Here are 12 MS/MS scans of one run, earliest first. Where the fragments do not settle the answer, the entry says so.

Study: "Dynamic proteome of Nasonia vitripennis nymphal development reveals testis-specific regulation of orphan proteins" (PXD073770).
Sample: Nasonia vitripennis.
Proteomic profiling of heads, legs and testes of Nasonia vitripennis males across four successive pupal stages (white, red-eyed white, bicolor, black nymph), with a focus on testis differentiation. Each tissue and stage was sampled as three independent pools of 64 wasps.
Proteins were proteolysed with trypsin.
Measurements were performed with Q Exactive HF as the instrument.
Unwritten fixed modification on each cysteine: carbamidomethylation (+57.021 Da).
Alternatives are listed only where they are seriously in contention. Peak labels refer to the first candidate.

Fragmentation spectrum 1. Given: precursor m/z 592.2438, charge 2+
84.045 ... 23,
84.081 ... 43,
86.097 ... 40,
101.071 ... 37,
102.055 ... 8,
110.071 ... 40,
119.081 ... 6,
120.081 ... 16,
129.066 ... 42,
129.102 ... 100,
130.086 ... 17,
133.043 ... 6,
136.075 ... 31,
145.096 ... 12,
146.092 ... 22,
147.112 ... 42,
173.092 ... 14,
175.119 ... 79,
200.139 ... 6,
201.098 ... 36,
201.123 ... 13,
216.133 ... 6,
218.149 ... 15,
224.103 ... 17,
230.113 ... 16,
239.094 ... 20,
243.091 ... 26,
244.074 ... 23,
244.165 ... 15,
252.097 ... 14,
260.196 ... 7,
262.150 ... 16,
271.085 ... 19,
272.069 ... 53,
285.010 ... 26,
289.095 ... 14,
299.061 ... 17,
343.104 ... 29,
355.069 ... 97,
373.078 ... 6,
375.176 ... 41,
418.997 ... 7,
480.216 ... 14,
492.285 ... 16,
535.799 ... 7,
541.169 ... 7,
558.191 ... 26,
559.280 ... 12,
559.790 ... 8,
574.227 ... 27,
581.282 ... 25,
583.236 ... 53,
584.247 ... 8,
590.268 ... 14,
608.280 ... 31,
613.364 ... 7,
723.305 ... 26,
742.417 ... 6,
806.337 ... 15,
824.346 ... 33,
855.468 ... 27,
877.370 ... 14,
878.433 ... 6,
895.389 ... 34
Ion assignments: 175.119 [y1], 480.216 [y3], 608.280 [y4], 723.305 [y5], 824.346 [y6], 895.389 [y7], 289.095 [b2], 375.176 [y2-H2O], 590.268 [y4-H2O], 806.337 [y6-H2O], 877.370 [y7-H2O], 271.085 [b2-H2O], 272.069 [b2-NH3], 343.104 [b3-NH3], 558.191 [b5-H2O], 101.071 [a1], 583.236 [p-H2O++], 84.045 [immonium Q-NH3], 133.043 [immonium C(cam)]
Top hit: QCATDQSW[Dioxidation]R (prob. 0.85)
Molecular formula: C46H70N16O19S
Calculated monoisotopic mass: 1182.4724 Da
Share of listed intensity explained: 37%
Measured neutral mass: 1182.473 Da

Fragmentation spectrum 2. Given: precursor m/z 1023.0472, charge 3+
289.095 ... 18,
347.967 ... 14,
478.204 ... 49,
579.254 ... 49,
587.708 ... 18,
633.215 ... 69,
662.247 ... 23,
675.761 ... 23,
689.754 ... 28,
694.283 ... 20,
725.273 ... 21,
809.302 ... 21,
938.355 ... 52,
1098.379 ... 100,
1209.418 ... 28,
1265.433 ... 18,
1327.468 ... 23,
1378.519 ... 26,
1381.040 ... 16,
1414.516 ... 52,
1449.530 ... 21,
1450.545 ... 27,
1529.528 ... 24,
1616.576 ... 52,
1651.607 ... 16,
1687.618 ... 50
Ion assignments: 478.204 [y4], 579.254 [y5], 694.283 [y6], 809.302 [y7], 938.355 [y8], 1098.379 [y9], 1327.468 [y11], 1414.516 [y12], 1529.528 [y13], 1616.576 [y14], 1687.618 [y15], 289.095 [b2], 662.247 [b5], 1265.433 [b10], 633.215 [b10++], 1378.519 [b11], 689.754 [b11++], 1449.530 [b12], 725.273 [b12++], 1651.607 [b14], 1209.418 [y10-NH3], 1450.545 [b12 M+1]
Top hit: CQGCRPCDCALASDSTQCEDDTGNCK isolated at M+2 (prob. 0.99)
Molecular formula: C112H181N39O50S6
Calculated monoisotopic mass: 3064.1144 Da
Share of listed intensity explained: 92%
Measured neutral mass: 3066.120 Da (M+2 peak)

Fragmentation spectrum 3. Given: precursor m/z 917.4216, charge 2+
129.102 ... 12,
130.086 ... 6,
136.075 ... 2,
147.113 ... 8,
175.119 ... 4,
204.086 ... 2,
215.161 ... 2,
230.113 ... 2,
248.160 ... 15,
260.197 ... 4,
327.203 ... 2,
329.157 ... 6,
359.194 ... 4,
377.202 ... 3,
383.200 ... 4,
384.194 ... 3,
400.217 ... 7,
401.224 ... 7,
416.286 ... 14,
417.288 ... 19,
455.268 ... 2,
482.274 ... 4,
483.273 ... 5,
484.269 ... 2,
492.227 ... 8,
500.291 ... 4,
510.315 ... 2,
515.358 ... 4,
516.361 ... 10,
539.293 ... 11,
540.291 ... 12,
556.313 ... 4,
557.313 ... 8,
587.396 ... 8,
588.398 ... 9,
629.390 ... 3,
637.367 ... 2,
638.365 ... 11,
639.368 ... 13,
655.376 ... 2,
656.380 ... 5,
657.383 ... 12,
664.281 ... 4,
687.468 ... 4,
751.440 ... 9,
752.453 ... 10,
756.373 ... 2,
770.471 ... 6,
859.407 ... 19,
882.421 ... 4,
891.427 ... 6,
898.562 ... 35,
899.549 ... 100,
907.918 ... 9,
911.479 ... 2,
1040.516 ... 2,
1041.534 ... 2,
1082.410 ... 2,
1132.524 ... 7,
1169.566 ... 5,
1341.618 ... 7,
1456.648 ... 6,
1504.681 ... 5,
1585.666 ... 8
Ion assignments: 147.113 [y1], 248.160 [y2], 377.202 [y3], 492.227 [y4], 664.281 [y6], 1082.410 [y9], 1504.681 [y13], 859.407 [y15++], 329.157 [b3], 539.293 [b5], 638.365 [b6], 751.440 [b7], 911.479 [b8], 1040.516 [b9], 1169.566 [b10], 1341.618 [b12], 1456.648 [b13], 1585.666 [b14], 129.102 [y1-H2O], 130.086 [y1-NH3], 359.194 [y3-H2O], 907.918 [p-H2O++], 639.368 [b6 M+1]
Top hit: DGRPIVICEEGDDETK isolated at M+1 (prob. 0.99)
Molecular formula: C74H121N21O31S
Calculated monoisotopic mass: 1831.8258 Da
Share of listed intensity explained: 34%
Measured neutral mass: 1832.829 Da (M+1 peak)

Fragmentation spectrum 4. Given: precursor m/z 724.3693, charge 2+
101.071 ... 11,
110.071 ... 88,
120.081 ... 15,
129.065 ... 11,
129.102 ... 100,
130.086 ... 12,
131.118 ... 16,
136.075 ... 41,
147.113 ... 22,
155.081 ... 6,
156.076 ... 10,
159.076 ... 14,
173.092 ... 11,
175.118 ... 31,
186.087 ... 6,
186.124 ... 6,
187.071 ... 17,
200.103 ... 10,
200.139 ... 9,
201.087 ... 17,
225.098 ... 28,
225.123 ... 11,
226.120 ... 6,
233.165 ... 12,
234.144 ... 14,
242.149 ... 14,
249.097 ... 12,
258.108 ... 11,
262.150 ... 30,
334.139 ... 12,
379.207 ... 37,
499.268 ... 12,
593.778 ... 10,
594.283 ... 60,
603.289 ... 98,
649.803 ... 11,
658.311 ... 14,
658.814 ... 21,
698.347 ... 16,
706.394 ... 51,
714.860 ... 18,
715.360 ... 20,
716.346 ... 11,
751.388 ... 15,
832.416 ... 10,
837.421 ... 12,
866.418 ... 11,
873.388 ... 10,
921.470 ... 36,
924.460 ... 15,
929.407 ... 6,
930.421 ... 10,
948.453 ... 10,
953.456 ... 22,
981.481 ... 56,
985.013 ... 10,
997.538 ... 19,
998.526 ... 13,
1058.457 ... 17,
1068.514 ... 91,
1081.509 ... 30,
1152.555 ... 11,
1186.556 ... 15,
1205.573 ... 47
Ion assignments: 175.118 [y1], 706.394 [y6], 837.421 [y7], 924.460 [y8], 981.481 [y9], 1068.514 [y10], 1205.573 [y11], 603.289 [y11++], 242.149 [b2], 379.207 [b3], 594.283 [y11-H2O++], 658.311 [y12-H2O++], 225.123 [b2-NH3], 714.860 [p-H2O++], 225.098 [internal-HS], 101.071 [immonium Q], 110.071 [immonium H], 120.081 [immonium F], 658.814 [y12-H2O++ M+1], 715.360 [p-H2O++ M+1]
Top hit: IQHSGSMPTFSVR isolated at M+1 (prob. 0.99)
Molecular formula: C62H99N19O19S
Calculated monoisotopic mass: 1445.7085 Da
Share of listed intensity explained: 51%
Measured neutral mass: 1446.724 Da (M+1 peak)

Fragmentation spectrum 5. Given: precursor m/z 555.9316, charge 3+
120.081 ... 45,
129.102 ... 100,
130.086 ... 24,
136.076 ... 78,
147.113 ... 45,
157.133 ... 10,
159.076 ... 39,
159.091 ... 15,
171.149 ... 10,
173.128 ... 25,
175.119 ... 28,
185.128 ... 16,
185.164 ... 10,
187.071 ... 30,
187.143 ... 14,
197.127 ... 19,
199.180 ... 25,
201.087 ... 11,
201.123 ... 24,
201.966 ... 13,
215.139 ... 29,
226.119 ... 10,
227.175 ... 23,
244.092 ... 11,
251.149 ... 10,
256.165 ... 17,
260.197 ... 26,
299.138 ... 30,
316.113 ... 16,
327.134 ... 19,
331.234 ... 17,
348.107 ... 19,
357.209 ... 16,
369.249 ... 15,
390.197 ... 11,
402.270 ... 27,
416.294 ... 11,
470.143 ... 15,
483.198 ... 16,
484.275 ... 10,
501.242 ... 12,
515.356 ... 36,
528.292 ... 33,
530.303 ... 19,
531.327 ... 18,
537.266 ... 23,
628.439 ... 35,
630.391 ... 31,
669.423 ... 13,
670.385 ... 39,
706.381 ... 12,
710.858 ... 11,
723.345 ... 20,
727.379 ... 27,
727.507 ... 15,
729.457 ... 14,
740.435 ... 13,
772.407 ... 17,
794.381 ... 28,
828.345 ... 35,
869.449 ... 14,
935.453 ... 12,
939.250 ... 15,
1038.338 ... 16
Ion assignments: 147.113 [y1], 260.197 [y2], 331.234 [y3], 402.270 [y4], 515.356 [y5], 628.439 [y6], 727.507 [y7], 348.107 [b6++], 470.143 [b8++], 1038.338 [b9], 129.102 [y1-H2O], 130.086 [y1-NH3]
Top hit: ANNRADEDVIIAALK and an iron(III) ion in place of three protons (+52.911 Da), position not fixed by the fragments (prob. 0.90)
Measured neutral mass: 1664.773 Da

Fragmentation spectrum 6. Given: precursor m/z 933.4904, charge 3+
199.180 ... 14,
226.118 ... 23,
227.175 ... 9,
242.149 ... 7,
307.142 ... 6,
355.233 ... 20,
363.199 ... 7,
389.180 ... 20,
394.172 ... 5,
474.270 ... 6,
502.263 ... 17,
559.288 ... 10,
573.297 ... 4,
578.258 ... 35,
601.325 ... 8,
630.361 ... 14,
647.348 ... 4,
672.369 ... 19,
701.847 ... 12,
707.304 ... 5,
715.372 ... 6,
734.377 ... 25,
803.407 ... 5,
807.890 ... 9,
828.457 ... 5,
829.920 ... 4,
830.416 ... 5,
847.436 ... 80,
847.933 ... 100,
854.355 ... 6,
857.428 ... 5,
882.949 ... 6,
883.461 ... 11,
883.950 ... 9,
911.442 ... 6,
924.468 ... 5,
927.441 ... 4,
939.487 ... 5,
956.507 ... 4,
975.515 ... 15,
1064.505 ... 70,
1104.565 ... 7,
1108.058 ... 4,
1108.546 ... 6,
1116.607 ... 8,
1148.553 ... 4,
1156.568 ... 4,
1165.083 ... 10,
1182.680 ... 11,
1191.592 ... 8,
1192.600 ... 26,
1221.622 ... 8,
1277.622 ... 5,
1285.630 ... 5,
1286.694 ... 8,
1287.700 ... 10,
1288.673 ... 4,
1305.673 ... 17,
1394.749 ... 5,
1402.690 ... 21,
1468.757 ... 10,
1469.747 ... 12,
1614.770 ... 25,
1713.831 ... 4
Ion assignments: 363.199 [y3], 647.348 [y6], 734.377 [y7], 975.515 [y9], 1104.565 [y10], 1191.592 [y11], 1402.690 [y13], 701.847 [y13++], 1614.770 [y15], 807.890 [y15++], 1713.831 [y16], 857.428 [y16++], 1108.058 [y21++], 1165.083 [y22++], 1221.622 [y23++], 1285.630 [y24++], 227.175 [b2], 355.233 [b3], 1182.680 [b11], 1394.749 [b13], 1156.568 [y22-NH3++], 199.180 [a2], 1192.600 [y11 M+1]
Top hit: LIQLNTSNAKVPDPNSEQISNAVTSR isolated at M+2 (prob. 0.99)
Molecular formula: C117H198N36O43
Calculated monoisotopic mass: 2795.4413 Da
Share of listed intensity explained: 30%
Measured neutral mass: 2797.449 Da (M+2 peak)

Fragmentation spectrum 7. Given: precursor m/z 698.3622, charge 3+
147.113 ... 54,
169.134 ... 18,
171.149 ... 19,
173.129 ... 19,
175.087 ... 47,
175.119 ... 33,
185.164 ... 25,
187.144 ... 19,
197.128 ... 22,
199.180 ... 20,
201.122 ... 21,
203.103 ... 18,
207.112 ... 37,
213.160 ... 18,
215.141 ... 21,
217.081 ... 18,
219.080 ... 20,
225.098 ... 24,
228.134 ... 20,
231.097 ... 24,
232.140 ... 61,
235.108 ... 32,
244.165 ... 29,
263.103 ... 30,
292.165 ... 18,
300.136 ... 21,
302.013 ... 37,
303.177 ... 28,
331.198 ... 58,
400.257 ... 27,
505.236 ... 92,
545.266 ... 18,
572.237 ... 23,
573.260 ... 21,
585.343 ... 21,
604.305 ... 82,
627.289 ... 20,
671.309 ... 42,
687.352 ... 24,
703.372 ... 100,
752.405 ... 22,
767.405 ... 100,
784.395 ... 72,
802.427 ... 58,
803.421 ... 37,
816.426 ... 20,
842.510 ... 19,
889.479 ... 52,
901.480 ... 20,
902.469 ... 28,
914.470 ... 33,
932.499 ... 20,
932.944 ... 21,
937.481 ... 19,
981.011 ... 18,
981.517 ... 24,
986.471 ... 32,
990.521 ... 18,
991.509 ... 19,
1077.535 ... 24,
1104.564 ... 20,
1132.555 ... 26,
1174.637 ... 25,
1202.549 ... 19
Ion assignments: 175.119 [y1], 1174.637 [y11], 752.405 [y14++], 816.426 [y15++], 937.481 [y17++], 981.011 [y18++], 219.080 [b2], 572.237 [b5-NH3], 981.517 [y18++ M+1]
Top hit: MSELQDTITGKDTLAAELR isolated at M+1 (prob. 0.60)
Measured neutral mass: 2092.065 Da (M+1 peak)

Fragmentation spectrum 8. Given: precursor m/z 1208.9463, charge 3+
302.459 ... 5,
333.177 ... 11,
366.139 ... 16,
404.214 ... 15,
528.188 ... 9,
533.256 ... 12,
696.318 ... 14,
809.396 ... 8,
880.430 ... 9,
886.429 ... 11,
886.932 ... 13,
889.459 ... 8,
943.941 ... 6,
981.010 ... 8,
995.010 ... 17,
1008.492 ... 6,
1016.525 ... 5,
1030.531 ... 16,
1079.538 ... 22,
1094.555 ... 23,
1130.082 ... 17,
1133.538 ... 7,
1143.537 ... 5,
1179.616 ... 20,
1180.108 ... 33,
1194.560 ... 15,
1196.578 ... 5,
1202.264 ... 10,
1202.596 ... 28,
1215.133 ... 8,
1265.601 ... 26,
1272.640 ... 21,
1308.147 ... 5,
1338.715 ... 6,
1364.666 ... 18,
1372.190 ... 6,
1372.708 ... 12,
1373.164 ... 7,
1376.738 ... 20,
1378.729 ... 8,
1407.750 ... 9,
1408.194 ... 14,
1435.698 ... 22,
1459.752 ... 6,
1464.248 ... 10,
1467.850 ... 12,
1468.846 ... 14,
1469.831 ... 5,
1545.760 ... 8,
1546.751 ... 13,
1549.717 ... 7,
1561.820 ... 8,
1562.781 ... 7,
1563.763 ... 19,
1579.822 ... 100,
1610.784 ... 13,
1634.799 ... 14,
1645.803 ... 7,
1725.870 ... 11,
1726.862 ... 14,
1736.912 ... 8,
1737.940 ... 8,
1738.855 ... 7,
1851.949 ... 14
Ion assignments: 333.177 [y3], 404.214 [y4], 533.256 [y5], 696.318 [y6], 809.396 [y7], 880.430 [y8], 1008.492 [y9], 1079.538 [y10], 1194.560 [y11], 1265.601 [y12], 1364.666 [y13], 1435.698 [y14], 1563.763 [y15], 1634.799 [y16], 886.429 [y17++], 943.941 [y18++], 1338.715 [b12], 1736.912 [b16], 1851.949 [b17], 995.010 [b18++], 1030.531 [b19++], 1094.555 [b20++], 1130.082 [b21++], 1179.616 [b22++], 1215.133 [b23++], 1272.640 [b24++], 1308.147 [b25++], 1372.190 [b26++], 1464.248 [b28++], 1545.760 [b29++], 1645.803 [b31++], 1738.855 [b33++], 1546.751 [y15-NH3], 1202.264 [p-H2O+++], 1202.596 [p-NH3+++], 886.932 [y17++ M+1], 1180.108 [b22++ M+1]
Top hit: LLVSLVQANRDENQGVDHAQAVADAQALYEAGEK isolated at M+2 (prob. 0.99)
Molecular formula: C154H248N46O55
Calculated monoisotopic mass: 3621.8023 Da
Share of listed intensity explained: 60%
Measured neutral mass: 3623.817 Da (M+2 peak)

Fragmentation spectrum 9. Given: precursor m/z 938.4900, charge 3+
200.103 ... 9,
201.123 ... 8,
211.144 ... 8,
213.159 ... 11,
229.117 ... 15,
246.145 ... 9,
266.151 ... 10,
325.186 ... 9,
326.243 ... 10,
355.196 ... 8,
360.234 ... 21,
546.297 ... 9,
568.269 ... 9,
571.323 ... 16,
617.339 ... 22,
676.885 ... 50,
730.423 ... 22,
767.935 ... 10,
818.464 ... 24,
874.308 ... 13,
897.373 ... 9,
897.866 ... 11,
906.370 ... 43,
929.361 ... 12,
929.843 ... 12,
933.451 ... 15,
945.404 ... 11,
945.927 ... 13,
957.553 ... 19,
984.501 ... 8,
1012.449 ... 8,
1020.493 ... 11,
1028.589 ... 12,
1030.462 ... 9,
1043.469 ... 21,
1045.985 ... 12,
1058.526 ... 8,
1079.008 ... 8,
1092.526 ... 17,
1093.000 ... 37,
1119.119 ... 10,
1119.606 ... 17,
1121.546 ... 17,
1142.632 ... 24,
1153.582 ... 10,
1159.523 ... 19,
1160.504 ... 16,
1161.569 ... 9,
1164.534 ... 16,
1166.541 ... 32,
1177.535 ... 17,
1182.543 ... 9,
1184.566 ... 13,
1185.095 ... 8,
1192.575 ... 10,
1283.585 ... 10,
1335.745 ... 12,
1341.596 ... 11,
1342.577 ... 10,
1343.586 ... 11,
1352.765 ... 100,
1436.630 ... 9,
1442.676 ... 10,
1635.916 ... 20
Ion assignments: 360.234 [y3], 546.297 [y5], 617.339 [y6], 730.423 [y7], 957.553 [y9], 1028.589 [y10], 1142.632 [y11], 1352.765 [y13], 676.885 [y13++], 1635.916 [y16], 818.464 [y16++], 200.103 [b2], 1030.462 [b10], 1177.535 [b11], 1335.745 [y13-NH3], 568.269 [b6-NH3], 1012.449 [b10-H2O], 1159.523 [b11-H2O], 1160.504 [b11-NH3], 1343.586 [b13-H2O], 1442.676 [b14-H2O], 201.123 [internal-SI], 211.144 [internal-PI], 325.186 [internal-PIN]
Top hit: QASIGQICDGFPSVPINANLIAADGKR isolated at M+1 (prob. 0.90)
Molecular formula: C121H198N36O39S
Calculated monoisotopic mass: 2811.4338 Da
Share of listed intensity explained: 46%
Measured neutral mass: 2812.448 Da (M+1 peak)

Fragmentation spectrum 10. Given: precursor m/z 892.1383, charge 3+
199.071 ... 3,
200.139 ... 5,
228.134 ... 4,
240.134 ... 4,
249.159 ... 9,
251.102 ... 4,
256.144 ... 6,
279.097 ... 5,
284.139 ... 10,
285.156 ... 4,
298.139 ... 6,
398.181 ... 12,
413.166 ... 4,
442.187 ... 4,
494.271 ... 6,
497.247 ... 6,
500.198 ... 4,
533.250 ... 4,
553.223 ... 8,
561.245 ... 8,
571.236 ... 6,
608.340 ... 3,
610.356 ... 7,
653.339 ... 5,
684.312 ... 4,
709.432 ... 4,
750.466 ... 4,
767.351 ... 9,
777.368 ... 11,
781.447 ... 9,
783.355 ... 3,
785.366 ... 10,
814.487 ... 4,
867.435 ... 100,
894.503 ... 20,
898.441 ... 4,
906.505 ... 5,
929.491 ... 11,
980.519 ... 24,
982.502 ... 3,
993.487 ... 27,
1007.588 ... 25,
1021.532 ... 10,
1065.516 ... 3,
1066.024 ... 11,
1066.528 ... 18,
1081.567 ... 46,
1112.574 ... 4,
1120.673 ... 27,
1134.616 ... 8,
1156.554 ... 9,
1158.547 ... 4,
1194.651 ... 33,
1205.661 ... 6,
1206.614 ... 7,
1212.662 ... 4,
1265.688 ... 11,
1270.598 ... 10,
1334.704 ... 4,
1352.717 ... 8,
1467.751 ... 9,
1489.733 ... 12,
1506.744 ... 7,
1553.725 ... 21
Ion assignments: 783.355 [y6], 993.487 [y8], 497.247 [y8++], 1156.554 [y9], 1270.598 [y10], 1553.725 [y12], 777.368 [y12++], 256.144 [b5++], 610.356 [b6], 894.503 [b9], 1007.588 [b10], 1120.673 [b11], 929.491 [y8-CH4SO], 1489.733 [y12-CH4SO], 240.134 [b2-H2O], 285.156 [internal-VGQ], 398.181 [internal-PWN], 561.245 [internal-PWNY]
Top hit: KEPVGVVGQIIPWNYPIMM[Oxidation]TAWK isolated at M+1 (prob. 0.45) or KEPVGVVGQIIPWNYPIM[Oxidation]MTAWK isolated at M+1 (prob. 0.40) or KEPVGVVGQIIPWNYPIMMTAW[Oxidation]K isolated at M+1 (prob. 0.05)
The fragments leave the site open.
Measured neutral mass: 2673.393 Da (M+1 peak)

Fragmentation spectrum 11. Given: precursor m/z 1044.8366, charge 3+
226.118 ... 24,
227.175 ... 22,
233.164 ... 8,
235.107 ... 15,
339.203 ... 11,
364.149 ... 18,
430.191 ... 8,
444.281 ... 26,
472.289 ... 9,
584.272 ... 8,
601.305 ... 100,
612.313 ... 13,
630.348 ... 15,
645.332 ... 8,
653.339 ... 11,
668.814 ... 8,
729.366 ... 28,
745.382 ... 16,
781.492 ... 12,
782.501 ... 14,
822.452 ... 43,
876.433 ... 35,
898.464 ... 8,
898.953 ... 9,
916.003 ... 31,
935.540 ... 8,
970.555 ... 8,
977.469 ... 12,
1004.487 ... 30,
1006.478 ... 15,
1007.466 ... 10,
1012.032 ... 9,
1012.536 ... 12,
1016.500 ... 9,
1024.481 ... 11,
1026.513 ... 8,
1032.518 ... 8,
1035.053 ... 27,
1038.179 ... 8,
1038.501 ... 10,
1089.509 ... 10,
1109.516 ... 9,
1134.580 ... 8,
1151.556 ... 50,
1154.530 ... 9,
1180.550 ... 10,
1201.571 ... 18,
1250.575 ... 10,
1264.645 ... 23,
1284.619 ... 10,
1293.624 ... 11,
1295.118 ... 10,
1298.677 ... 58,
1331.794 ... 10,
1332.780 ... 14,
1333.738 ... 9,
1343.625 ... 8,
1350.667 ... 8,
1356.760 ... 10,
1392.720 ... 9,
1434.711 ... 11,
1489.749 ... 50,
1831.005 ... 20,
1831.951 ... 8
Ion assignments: 601.305 [y5], 729.366 [y6], 876.433 [y7], 1004.487 [y8], 1151.556 [y9], 1264.645 [y10], 1392.720 [y11], 1489.749 [y12], 745.382 [y12++], 1293.624 [y21++], 645.332 [b6], 1024.481 [b9], 1284.619 [b11], 584.272 [y5-NH3], 1006.478 [b9-H2O], 1007.466 [b9-NH3], 1154.530 [b10-NH3], 233.164 [a2], 1038.501 [p-H2O+++], 226.118 [internal-PQ], 339.203 [internal-PQL], 430.191 [internal-NVDT]
Top hit: FLNGNVDTYFIDENPQLFQFQPSQNR isolated at M+1 (prob. 0.85)
Molecular formula: C142H203N37O44
Calculated monoisotopic mass: 3130.4785 Da
Share of listed intensity explained: 45%
Measured neutral mass: 3131.488 Da (M+1 peak)

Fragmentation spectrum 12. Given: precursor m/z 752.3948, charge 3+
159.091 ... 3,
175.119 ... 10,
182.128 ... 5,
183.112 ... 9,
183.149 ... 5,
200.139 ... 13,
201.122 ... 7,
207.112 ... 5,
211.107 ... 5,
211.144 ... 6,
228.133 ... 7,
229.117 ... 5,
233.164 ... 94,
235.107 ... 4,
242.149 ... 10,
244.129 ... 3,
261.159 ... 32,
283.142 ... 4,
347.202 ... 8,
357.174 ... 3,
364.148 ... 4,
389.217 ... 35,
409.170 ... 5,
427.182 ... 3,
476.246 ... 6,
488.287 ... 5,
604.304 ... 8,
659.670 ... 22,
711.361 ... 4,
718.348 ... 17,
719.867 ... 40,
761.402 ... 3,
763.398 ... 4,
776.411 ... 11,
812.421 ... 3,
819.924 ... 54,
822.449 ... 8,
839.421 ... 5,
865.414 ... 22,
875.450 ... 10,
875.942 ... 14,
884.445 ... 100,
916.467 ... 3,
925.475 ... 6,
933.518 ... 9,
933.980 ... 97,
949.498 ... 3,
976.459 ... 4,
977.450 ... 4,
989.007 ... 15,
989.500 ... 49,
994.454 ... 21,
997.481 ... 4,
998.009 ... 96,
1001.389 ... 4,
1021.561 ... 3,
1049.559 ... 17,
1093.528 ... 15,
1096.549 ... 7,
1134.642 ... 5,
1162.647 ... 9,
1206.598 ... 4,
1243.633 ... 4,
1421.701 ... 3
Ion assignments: none
Top hit: unassigned
Measured neutral mass: 2254.163 Da